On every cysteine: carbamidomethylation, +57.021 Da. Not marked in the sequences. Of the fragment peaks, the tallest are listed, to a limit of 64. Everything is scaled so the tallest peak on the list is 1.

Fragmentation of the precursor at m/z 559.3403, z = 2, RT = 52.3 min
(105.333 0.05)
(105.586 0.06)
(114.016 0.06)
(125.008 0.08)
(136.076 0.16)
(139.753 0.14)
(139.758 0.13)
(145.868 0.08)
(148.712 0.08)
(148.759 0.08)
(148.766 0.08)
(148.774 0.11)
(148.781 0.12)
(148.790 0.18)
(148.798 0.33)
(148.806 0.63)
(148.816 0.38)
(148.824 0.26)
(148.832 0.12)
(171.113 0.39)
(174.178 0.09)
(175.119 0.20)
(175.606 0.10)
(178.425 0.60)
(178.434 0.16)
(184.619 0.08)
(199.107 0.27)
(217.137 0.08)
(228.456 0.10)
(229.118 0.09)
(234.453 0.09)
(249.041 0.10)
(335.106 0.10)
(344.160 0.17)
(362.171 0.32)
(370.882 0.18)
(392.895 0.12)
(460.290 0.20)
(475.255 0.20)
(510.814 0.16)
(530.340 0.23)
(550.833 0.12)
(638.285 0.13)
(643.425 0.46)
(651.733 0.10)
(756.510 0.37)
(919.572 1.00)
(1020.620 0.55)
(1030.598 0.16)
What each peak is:
136.076 imm Y
171.113 a2
175.119 y1
199.107 b2
344.160 b3-H2O
362.171 b3
460.290 y7++
475.255 b4
510.814 y8++
530.340 y4
643.425 y5
756.510 y6
919.572 y7
1020.620 y8
Call: PTYILNIKR (confident, 99%)
Elemental formula: C52H88N14O13
Mass error: +0.5 ppm
Share of listed intensity explained: 47%
Bond coverage: 6 of 8
Protein match: Apolipoprotein B-100 (APOB, P04114)
Residues: 150-158
Order not shown by the fragments: N6-K8

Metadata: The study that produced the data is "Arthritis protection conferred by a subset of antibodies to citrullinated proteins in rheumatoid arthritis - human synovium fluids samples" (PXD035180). Origin (species): Homo sapiens. Sample details: material: synovial fluid, immunoprecipitated; clinical group: rheumatoid arthritis. Proteins were digested with trypsin. Instrument and fragmentation method: Orbitrap Fusion Lumos, HCD.